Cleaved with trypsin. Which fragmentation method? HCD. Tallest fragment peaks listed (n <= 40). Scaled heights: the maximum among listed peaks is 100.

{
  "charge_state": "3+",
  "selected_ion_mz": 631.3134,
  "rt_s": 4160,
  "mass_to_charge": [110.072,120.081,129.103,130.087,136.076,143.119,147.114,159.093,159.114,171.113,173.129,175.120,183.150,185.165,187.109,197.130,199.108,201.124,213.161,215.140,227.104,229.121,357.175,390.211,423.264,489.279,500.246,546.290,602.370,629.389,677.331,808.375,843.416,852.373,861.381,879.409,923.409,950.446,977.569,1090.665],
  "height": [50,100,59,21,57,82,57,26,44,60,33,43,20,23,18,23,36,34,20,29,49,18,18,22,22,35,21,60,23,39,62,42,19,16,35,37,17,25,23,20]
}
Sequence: SVQNAITEVAAMMGENVK 99%
Chemical formula: C78H134N22O28S2 | Share of listed intensity explained: 32% | Bonds covered: 9 of 17 | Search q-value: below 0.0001 | Neutral mass: 1890.918 Da
Fragment annotation: 129.103 (y1-H2O), 130.087 (y1-NH3), 147.114 (y1), 159.114 (a2), 187.109 (b2), 500.246 (b5), 546.290 (y5), 677.331 (y6), 808.375 (y7), 843.416 (b8), 879.409 (y8), 950.446 (y9)